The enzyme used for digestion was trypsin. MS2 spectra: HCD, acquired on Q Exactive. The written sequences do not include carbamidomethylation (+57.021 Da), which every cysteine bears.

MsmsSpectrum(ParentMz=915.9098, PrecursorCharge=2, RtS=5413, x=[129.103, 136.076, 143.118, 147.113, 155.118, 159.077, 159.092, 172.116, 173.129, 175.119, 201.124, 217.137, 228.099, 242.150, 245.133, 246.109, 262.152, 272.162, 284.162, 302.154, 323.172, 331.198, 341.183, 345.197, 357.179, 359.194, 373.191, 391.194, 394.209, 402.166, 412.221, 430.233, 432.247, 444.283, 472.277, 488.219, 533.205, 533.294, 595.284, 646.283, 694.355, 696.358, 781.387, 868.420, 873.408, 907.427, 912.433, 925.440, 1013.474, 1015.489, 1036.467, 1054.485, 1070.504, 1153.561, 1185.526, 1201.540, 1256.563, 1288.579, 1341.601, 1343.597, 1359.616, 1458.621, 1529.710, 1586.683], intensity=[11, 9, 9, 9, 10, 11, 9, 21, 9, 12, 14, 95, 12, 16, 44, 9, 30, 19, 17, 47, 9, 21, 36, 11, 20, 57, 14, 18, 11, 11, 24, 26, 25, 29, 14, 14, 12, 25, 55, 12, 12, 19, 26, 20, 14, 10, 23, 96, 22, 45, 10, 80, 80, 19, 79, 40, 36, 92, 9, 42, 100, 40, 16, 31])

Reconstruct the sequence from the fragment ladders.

A neutral mass of 1829.805 Da follows from the precursor at m/z 915.9098 with charge 2+.

y series, read from the C-terminus, beginning at water plus a proton (19.018):
y1 175.119: +156.101 = R
y2 262.152: +87.033 = S
y3 391.194: +129.042 = E
y5 595.284: +204.090 = a gap that may be F + G (this step gives no order)
y6 694.355: +99.071 = V
y7 781.387: +87.032 = S
y8 868.420: +87.033 = S
y9 925.440: +57.020 = G
y10 1054.485: +129.045 = E
y11 1185.526: +131.041 = M
y12 1256.563: +71.037 = A
y13 1343.597: +87.034 = S
y14 1458.621: +115.024 = D
y ion 1586.683: +128.062 = a gap that may be Q, or A + G (this step gives no order)
Final y -> MH+: 244.13 = a gap that may be F + P, or L/I + M (this step gives no order)

For the b series, read from the N-terminus and start from a proton (1.007):
b2 245.133: +244.126 = a gap that may be F + P, or L/I + M (this step gives no order)
b3 302.154: +57.021 = G
b4 373.191: +71.037 = A
b5 488.219: +115.028 = D
b7 646.283: +158.064 = a gap that may be A + S, or G + T (this step gives no order)

Partial sequence: [244.126 Da]GADSAMEGSSV[204.090 Da]ESR.

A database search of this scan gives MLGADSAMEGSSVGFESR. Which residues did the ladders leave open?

ML weighs 244.125, for the gap of 244.126.
GF weighs 204.090, for the gap of 204.090.
Peptide mass: 1829.792 Da (calculated).

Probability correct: 0.99
Identified fragments: y(9) at 925.44 | a(2) at 217.14 | y(10) at 1054.49 | y(11) at 1185.53 | y(5) at 595.28 | b(3) at 302.15 | b(2) at 245.13 | y(13) at 1343.60 | y(14) at 1458.62 | y(12) at 1256.56 | y(16) at 1586.68 | y(2) at 262.15 | y(7) at 781.39 | internal-LGAD at 357.18 | y(8) at 868.42 | y(3) at 391.19 | internal-LGA at 242.15 | b(5) at 488.22 | b(4) at 373.19 | y(1) at 175.12 | y(6) at 694.36 | b(7) at 646.28 | a(4) at 345.20 | internal-SA at 159.08 | y(9)-18 at 907.43 | y(10)-18 at 1036.47